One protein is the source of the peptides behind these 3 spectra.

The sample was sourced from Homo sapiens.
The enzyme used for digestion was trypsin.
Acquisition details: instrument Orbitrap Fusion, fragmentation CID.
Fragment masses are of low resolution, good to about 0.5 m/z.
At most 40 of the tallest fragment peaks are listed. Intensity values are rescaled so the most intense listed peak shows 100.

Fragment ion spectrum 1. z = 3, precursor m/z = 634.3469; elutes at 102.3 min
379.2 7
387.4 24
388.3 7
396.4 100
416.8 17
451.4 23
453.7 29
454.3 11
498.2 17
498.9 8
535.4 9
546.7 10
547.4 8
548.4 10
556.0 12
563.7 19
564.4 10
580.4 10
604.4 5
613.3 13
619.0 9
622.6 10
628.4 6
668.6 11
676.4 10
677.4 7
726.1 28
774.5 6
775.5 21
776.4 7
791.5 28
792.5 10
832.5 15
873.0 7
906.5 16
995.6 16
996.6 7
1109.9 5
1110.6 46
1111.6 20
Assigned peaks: y1 +K(+304.21) at 451.4, y2 +E at 580.4, y4 +PN at 791.5, y4++ at 396.4, y5 +D at 906.5, y5++ at 453.7, y6++ +Y at 535.4, y7++ +G at 563.7, y8++ +V at 613.3, b5 at 775.5, b6 +G at 832.5, b6++ at 416.8, b7 +Y at 995.6, b7++ at 498.2, b8 +D at 1110.6, b8++ at 556.0, b11++ +PNE at 726.1, y4-NH3 at 774.5, b4 or y3-H2O at 676.4, prec-H2O+++ at 628.4, b5 M+1 at 776.4, y4 M+1 at 792.5, b7 M+1 at 996.6, b8 M+1 at 1111.6
Likeliest peptide: (+304.21)-NLGSVGYDPNEK(+304.21)
Probability: 99%
Runners-up: none close

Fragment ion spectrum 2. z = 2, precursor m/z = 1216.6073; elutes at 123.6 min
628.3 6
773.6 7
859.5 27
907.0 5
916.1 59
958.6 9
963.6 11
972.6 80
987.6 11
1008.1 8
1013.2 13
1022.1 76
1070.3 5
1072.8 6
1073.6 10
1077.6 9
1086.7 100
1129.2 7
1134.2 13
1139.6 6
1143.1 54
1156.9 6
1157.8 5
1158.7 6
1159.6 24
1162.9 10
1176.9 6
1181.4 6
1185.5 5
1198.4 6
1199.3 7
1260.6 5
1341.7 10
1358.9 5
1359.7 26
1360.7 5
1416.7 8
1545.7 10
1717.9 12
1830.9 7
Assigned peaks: y10 at 1073.6, b3 +(+304.21)-SVH at 628.3, b6 +C(+57.02)QA at 987.6, b8 +GD at 1159.6, b9 +T at 1260.6, b10 +V at 1359.7, b11 +G at 1416.7, b12 +E at 1545.7, b12++ at 773.6, b14 +GD at 1717.9, b14++ at 859.5, b15 +L at 1830.9, b15++ at 916.1, b16++ +L at 972.6, b17++ +V at 1022.1, b18++ +E at 1086.7, b19++ +L at 1143.1, b10-H2O at 1341.7, b16-H2O++ at 963.6, b17-H2O++ at 1013.2, b18-H2O++ at 1077.6, b19-H2O++ at 1134.2, b10 M+1 at 1360.7
Likeliest peptide: (+304.21)-SVHC(+57.02)QAGDTVGEGDLLVELE
Probability: 99%
Runners-up: none close

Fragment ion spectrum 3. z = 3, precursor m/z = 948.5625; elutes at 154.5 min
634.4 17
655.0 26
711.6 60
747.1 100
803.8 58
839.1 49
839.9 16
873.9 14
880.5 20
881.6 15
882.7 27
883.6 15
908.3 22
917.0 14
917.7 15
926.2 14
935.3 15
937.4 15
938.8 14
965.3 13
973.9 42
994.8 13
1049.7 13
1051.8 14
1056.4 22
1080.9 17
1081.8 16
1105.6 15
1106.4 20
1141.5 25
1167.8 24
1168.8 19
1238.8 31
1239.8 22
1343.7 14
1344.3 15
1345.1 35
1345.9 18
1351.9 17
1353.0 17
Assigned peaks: y5 at 634.4, y7 +FV at 880.5, y9 +SL at 1080.9, y10 +S at 1167.8, y11 +A at 1238.8, y12 +I at 1351.9, b6++ at 655.0, b7++ +L at 711.6, b8++ +A at 747.1, b9++ +I at 803.8, b10++ +A at 839.1, b11++ +S at 882.7, b12++ +S at 926.2, b14++ +LF at 1056.4, b15++ +V at 1105.6, b16++ +A at 1141.5, b4-H2O at 1049.7, b13-H2O++ at 973.9, y7 M+1 at 881.6, y10 M+1 at 1168.8, y11 M+1 at 1239.8, y12 M+1 at 1353.0
Likeliest peptide: (+304.21)-SEK(+304.21)NQLLAIASSLFVAFQLR
Probability: 99%
Runners-up: none close

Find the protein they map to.
Propionyl-CoA carboxylase alpha chain, mitochondrial (PCCA, P05165).

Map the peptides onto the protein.
NLGSVGYDPNEK (50-61), SEKNQLLAIASSLFVAFQLR (520-539), SVHCQAGDTVGEGDLLVELE (709-728).

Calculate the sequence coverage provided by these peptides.
Residue count: 52 covered of 728 total (7%).